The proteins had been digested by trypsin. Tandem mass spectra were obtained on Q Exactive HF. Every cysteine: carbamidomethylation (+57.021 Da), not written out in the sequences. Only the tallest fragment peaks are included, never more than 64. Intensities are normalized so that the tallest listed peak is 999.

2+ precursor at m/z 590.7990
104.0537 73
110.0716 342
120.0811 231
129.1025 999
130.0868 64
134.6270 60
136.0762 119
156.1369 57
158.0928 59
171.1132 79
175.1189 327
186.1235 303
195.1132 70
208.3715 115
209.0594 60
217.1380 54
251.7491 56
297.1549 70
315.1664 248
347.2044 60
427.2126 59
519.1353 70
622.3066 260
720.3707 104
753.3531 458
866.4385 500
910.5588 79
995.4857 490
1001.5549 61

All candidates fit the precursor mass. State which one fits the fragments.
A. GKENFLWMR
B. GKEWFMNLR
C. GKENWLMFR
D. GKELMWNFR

Choose D, GKELMWNFR. Matched b and y ions per candidate: 5 for A, 5 for B, 5 for C and 7 for D.

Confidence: very high
Peak identities:
M immonium: 104.0537
F immonium: 120.0811
y1-NH3: 158.0928
y1: 175.1189
b2: 186.1235
b3-H2O: 297.1549
b3: 315.1664
y4: 622.3066
y5: 753.3531
y6: 866.4385
y7: 995.4857